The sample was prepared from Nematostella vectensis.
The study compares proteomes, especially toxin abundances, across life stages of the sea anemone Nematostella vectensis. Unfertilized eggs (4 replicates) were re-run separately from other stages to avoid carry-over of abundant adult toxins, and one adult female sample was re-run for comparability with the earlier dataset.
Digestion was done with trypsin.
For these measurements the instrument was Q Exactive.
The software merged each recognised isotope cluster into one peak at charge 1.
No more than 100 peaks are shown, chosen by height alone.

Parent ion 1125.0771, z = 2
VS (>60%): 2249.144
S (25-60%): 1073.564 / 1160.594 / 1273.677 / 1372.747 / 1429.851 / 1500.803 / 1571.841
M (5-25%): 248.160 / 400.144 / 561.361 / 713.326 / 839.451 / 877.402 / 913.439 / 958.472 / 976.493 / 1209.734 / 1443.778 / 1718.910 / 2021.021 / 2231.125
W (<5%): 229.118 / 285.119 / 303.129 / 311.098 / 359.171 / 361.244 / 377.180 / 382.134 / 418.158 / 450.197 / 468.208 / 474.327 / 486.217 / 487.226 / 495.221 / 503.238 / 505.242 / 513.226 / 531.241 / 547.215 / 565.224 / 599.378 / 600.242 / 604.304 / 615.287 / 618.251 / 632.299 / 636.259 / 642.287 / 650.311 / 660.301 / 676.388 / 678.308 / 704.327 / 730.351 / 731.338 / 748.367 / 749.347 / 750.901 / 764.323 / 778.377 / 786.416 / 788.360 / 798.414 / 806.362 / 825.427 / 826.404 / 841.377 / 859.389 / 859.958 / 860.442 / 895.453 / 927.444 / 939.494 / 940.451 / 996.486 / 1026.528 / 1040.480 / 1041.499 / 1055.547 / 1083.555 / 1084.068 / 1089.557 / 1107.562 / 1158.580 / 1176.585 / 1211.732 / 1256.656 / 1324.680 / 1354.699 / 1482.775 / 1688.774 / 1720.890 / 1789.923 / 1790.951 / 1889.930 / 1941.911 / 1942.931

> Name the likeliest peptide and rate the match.
LDGSSAFAGAVISPHYDSLLTK (confidence 99%)

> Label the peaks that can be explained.
248.160 (y2), 361.244 (y3), 474.327 (y4), 561.361 (y5), 676.388 (y6), 839.451 (y7), 1073.564 (y9), 1160.594 (y10), 1273.677 (y11), 1372.747 (y12), 1443.778 (y13), 1500.803 (y14), 750.901 (y14 2+), 1571.841 (y15), 786.416 (y15 2+), 1718.910 (y16), 859.958 (y16 2+), 1789.923 (y17), 2021.021 (y20), 229.118 (b2), 531.241 (b6), 678.308 (b7), 749.347 (b8), 806.362 (b9), 877.402 (b10), 1089.557 (b12), 1176.585 (b13), 1688.774 (b17), 1055.547 (y9-H2O), 1256.656 (y11-NH3), 1482.775 (y14-H2O), 513.226 (b6-H2O), 660.301 (b7-H2O), 731.338 (b8-H2O), 788.360 (b9-H2O), 859.389 (b10-H2O), 958.472 (b11-H2O), 1158.580 (b13-H2O), 778.377 (b16-H2O 2+), 650.311 (a7), 2249.144 (p), 303.129 (internal-GSSA), 377.180 (internal-SAFA), 600.242 (internal-PHYDS), 713.326 (internal-PHYDSL)

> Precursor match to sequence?
The error is +0.9 ppm, given a calculated m/z of 1125.0761.

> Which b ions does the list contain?
b2, b6, b7, b8, b9, b10, b12, b13 and b17.